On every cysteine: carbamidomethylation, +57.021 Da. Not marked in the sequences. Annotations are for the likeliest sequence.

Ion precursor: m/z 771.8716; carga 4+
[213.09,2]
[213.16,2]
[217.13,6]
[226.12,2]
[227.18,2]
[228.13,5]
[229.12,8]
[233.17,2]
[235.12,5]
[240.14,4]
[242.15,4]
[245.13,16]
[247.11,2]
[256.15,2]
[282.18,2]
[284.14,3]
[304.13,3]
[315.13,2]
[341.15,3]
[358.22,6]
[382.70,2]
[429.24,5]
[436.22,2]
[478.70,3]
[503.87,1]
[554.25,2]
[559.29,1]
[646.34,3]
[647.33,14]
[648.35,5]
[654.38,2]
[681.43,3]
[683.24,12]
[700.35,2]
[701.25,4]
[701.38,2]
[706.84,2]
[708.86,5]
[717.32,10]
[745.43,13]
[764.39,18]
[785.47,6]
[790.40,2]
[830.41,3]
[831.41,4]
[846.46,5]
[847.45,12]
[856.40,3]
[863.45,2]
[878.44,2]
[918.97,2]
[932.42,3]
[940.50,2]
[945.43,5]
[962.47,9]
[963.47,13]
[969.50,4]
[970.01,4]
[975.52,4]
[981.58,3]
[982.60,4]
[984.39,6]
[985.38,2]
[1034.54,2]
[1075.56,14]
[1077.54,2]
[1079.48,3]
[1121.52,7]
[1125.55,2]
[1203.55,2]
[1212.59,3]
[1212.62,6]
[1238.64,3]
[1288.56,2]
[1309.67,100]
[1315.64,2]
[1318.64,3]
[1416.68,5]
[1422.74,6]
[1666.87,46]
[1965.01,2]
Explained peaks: [(436.22, "y3 +FNR"), (647.33, "y5 +PN"), (847.45, "y7 +SL"), (962.47, "y8 +D"), (1075.56, "y9 +L"), (1212.62, "y10 +H"), (1309.67, "y11 +P"), (1422.74, "y12 +I"), (1666.87, "y14 +PF"), (701.25, "b6"), (984.39, "b8 +PW"), (830.41, "y7-17"), (646.34, "y11-18(2+)"), (683.24, "b6-18"), (217.13, "int. PF-28"), (229.12, "int. LD"), (235.12, "int. PH"), (245.13, "int. PF"), (256.15, "int. PW-28"), (284.14, "int. PW"), (315.13, "int. AEN"), (358.22, "int. LPF"), (429.24, "int. LDSL")]
Match: EPAENCPWYTGLPFIPHLDSLPNFNR, fairly high
Mods: only the fixed ones
Formula: C142H202N36O40S
Calculated monoisotopic mass: 3083.4600 Da
Matched intensity: 58%
Source protein: G1 to S phase transition 1 (gspt1l, Q7T358)
Residues: 349-374
Species: Danio rerio
Precursor neutral mass: 3083.457 Da

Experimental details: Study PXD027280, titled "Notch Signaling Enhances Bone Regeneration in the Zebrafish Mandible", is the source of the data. The origin of the sample is Danio rerio. Sample details: material: regenerating mandible tissue. The protease used was trypsin. Acquisition instrument: Q Exactive HF. Where isotope peaks gave a fragment's charge, it was converted to its singly charged m/z.